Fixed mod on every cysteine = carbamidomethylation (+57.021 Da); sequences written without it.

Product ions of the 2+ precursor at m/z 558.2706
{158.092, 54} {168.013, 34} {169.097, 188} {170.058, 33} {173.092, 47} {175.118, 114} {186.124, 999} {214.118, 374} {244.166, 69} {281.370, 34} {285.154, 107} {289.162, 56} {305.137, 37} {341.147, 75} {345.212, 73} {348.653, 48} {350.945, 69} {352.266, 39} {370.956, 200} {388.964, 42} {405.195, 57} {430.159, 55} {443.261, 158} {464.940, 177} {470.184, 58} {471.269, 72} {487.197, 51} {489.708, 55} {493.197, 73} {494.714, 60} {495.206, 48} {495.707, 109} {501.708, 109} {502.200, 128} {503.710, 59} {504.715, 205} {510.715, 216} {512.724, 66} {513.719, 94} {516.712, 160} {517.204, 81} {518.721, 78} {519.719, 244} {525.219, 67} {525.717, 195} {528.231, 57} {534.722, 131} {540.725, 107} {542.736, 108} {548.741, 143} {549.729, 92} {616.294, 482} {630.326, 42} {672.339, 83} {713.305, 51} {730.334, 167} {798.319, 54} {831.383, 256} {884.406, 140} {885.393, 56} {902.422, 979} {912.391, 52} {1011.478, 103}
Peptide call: NVATNPNEEK [high]
Theoretical neutral mass: 1114.5255 Da; Mass error: +1.1 ppm; Share of listed intensity explained: 45%; Bond coverage: 5 of 9; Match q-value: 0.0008; Precursor neutral mass: 1114.527 Da; Order taken from the database: N1-V2, P6-N7, E8-K10
Fragment annotation:
186.124,a2
902.422,y8
616.294,y5
214.118,b2
831.383,y7
730.334,y6
884.406,y8-H2O
285.154,b3
341.147,PNE internal
470.184,PNEE internal
405.195,y3
885.393,y8-NH3
713.305,y6-NH3
173.092,AT internal

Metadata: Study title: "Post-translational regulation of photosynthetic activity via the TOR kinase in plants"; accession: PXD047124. Origin (species): Nicotiana benthamiana. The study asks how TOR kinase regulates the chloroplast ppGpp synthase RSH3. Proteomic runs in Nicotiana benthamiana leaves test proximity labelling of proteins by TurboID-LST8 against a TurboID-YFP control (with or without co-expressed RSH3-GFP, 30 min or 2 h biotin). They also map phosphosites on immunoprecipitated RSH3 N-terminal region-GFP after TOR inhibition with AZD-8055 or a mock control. Recorded for this sample: material: leaf; treatment: biotin labelling; time: 30 min; extract: streptavidin enrichment of biotinylated proteins. Proteins were cut into peptides with trypsin. Recorded with HCD fragmentation (instrument: Q Exactive).